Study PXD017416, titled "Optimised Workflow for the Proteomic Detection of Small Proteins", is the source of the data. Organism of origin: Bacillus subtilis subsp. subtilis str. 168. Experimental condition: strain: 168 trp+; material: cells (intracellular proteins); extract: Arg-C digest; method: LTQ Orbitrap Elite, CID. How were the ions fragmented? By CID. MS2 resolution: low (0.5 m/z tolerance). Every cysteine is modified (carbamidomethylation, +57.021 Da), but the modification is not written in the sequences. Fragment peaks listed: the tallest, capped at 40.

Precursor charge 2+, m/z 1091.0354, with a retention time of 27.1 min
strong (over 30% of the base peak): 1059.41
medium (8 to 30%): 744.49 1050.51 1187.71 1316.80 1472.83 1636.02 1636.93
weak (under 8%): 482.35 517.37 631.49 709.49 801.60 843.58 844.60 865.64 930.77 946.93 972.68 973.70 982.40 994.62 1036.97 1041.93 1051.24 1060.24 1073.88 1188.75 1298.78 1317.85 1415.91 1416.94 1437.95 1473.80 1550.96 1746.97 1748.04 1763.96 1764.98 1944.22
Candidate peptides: {"AM(ox)AKQYGVESQEVLNQVDR": "high, 99%"}
Chemical formula: C91H149N27O33S
Calculated monoisotopic mass: 2180.0532 Da
Precursor error: +1.4 ppm
Bonds covered: 12 of 18
Source protein: Protein YukE (yukE, C0SP85)
Protein positions: 14-32
Stretches of unproven order: A1-M2, A3-K4, S10-Q11, Q16-R19
Explained peaks: y4 = 517.37 | y5 = 631.49 | y6 = 744.49 | y7 = 843.58 | y8 = 972.68 | y10 = 1187.71 | y11 = 1316.80 | y12 = 1415.91 | y13 = 1472.83 | y14 = 1636.02 | y15 = 1763.96 | y17 2+ = 982.40 | b6 = 709.49 | b8 = 865.64 | b9 = 994.62 | b13 = 1437.95 | b14 = 1550.96 | y11-H2O = 1298.78 | y15-NH3 = 1746.97 | y7 isotope = 844.60 | y8 isotope = 973.70 | y10 isotope = 1188.75 | y11 isotope = 1317.85 | y12 isotope = 1416.94 | y13 isotope = 1473.80 | y14 isotope = 1636.93 | y15-NH3 isotope = 1748.04